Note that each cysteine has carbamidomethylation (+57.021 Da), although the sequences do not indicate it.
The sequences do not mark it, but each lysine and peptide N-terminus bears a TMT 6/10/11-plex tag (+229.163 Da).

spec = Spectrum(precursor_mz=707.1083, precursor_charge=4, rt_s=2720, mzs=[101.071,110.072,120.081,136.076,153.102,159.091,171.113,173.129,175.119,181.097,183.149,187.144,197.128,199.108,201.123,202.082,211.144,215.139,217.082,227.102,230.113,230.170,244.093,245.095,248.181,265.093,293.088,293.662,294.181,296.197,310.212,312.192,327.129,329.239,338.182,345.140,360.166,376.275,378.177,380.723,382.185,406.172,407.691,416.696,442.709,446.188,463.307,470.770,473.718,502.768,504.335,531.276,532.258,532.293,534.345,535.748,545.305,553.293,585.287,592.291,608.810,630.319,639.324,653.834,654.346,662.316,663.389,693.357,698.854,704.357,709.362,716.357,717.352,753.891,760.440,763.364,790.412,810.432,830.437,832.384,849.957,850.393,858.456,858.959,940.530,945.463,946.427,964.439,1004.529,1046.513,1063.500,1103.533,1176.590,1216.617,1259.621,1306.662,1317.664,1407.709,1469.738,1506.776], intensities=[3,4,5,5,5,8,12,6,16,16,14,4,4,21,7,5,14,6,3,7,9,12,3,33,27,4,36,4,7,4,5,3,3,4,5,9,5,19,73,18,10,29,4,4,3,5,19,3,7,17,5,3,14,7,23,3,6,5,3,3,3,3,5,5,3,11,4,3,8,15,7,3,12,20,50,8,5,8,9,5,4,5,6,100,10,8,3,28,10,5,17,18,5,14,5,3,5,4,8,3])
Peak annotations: 376.275 y1, 463.307 y2, 534.345 y3, 663.389 y4, 760.440 y5, 380.723 y5^2+, 1004.529 y7, 502.768 y7^2+, 553.293 y8^2+, 531.276 b2, 662.316 b3, 763.364 b4, 850.393 b5, 964.439 b6, 1063.500 b7, 1176.590 b8, 940.530 y7-CH4SO, 470.770 y7-CH4SO^2+, 716.357 y11-H2O^2+, 832.384 b5-H2O, 946.427 b6-H2O, 1259.621 b9-H2O, 327.129 internal-TQD-H2O, 345.140 internal-TQD, 446.188 internal-TQDT, 101.071 imm Q, 159.091 imm W, 230.170 tag ion
Candidates, best first:
#1 DWMTSNVITVTQDTPM[+15.9949]PEASK | almost certain, 99%
PTMs: oxidation on M16
Formula: C116[13C]8H199N27[15N]2O41S2
Theoretical neutral mass: 2824.4029 Da
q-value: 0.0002
Protein: CBS domain-containing protein (DQK91_10005, A0A6P1ZHV5)
Residues: 5-25
Organism: Oceanidesulfovibrio marinus
Neutral mass: 2824.404 Da

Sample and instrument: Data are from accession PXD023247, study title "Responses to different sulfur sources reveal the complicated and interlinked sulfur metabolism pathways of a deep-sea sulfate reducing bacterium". Taxonomy: Oceanidesulfovibrio marinus. Conditions of this sample: run type: fraction series; strain: CS1; material: cells. Enzymatic digestion was performed using trypsin. Precursors were fragmented using HCD; instrument: Q Exactive Plus.